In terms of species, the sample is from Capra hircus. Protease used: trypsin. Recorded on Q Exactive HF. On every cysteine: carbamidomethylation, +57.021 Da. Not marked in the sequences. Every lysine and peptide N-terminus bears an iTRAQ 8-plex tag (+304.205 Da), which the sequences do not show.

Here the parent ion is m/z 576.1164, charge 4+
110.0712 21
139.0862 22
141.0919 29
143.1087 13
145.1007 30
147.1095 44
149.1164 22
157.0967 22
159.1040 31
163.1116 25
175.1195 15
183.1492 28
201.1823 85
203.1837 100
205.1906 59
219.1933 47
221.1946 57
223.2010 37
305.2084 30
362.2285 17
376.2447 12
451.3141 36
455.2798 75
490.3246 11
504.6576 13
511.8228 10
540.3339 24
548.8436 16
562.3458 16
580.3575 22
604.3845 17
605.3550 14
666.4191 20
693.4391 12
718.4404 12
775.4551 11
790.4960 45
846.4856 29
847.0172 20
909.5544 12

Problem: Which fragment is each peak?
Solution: [(305.2084, "intact tag"), (362.2285, "b1"), (451.3141, "y1"), (455.2798, "b3++"), (504.6576, "b6+++"), (511.8228, "b4++"), (540.3339, "b5++"), (562.3458, "y2-H2O"), (580.3575, "y2"), (693.4391, "y3"), (790.4960, "y4"), (909.5544, "b3")]

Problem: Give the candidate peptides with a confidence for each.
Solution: GKDIGKPIEK
Confidence in the match: very high

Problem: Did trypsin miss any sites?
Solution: Uncut after K2; total 1.

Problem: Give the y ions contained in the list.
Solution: y1, y2, y3 and y4.

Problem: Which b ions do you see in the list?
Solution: b1, b3, b4, b5 and b6.